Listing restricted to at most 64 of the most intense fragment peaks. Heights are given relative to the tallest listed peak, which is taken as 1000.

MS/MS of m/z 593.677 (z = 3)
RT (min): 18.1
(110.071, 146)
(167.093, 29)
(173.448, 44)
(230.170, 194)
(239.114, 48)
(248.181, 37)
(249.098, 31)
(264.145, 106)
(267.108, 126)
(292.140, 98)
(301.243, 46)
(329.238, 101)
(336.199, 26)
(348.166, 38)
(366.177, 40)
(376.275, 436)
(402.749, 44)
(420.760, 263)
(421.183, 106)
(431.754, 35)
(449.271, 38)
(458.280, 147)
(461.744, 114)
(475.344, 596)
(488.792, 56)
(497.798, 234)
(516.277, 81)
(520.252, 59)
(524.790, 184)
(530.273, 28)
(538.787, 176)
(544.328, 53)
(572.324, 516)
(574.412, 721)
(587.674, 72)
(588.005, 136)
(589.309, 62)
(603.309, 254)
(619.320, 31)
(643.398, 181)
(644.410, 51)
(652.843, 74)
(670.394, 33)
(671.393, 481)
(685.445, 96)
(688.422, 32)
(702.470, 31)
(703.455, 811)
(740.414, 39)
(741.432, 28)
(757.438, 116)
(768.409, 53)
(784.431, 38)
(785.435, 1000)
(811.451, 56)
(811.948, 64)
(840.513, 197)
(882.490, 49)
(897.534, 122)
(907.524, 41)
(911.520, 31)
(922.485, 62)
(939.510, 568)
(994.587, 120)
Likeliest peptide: (tmt)-VENVNPGHEVVK(tmt), 0.99
Chemical formula: C73[13C]8H133N19[15N]2O23 | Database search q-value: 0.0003 | Protein's organism: Arabidopsis thaliana | Observed mass: 1778.009 Da
Labelled peaks:
(110.071, 146) = imm. H
(167.093, 29) = ?
(173.448, 44) = ?
(230.170, 194) = tag ion
(239.114, 48) = int HE-CO
(248.181, 37) = ?
(249.098, 31) = int HE-H2O
(264.145, 106) = ?
(267.108, 126) = int HE
(292.140, 98) = int PGH
(301.243, 46) = a1
(329.238, 101) = b1
(336.199, 26) = ?
(348.166, 38) = int HEV-H2O
(366.177, 40) = int HEV
(376.275, 436) = y1
(402.749, 44) = ?
(420.760, 263) = y5++
(421.183, 106) = int PGHE
(431.754, 35) = ?
(449.271, 38) = y6++
(458.280, 147) = b2
(461.744, 114) = ?
(475.344, 596) = y2
(488.792, 56) = y7-H2O++
(497.798, 234) = y7++
(516.277, 81) = ?
(520.252, 59) = int PGHEV
(524.790, 184) = ?
(530.273, 28) = b8-NH3++
(538.787, 176) = b8++
(544.328, 53) = a3
(572.324, 516) = b3
(574.412, 721) = y3
(587.674, 72) = parent-H2O+++
(588.005, 136) = parent-NH3+++
(589.309, 62) = ?
(603.309, 254) = b9++
(619.320, 31) = int PGHEVV
(643.398, 181) = a4
(644.410, 51) = ?
(652.843, 74) = b10++
(670.394, 33) = ?
(671.393, 481) = b4
(685.445, 96) = y4-H2O
(688.422, 32) = ?
(702.470, 31) = ?
(703.455, 811) = y4
(740.414, 39) = ?
(741.432, 28) = ?
(757.438, 116) = a5
(768.409, 53) = b5-NH3
(784.431, 38) = ?
(785.435, 1000) = b5
(811.451, 56) = ?
(811.948, 64) = ?
(840.513, 197) = y5
(882.490, 49) = b6
(897.534, 122) = y6
(907.524, 41) = ?
(911.520, 31) = a7
(922.485, 62) = b7-NH3
(939.510, 568) = b7
(994.587, 120) = y7

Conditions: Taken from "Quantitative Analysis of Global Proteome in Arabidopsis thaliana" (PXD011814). Organism: Arabidopsis thaliana. The sample: material: seedling. The peptides come from proteins digested with trypsin. Which instrument and fragmentation? Q Exactive and HCD.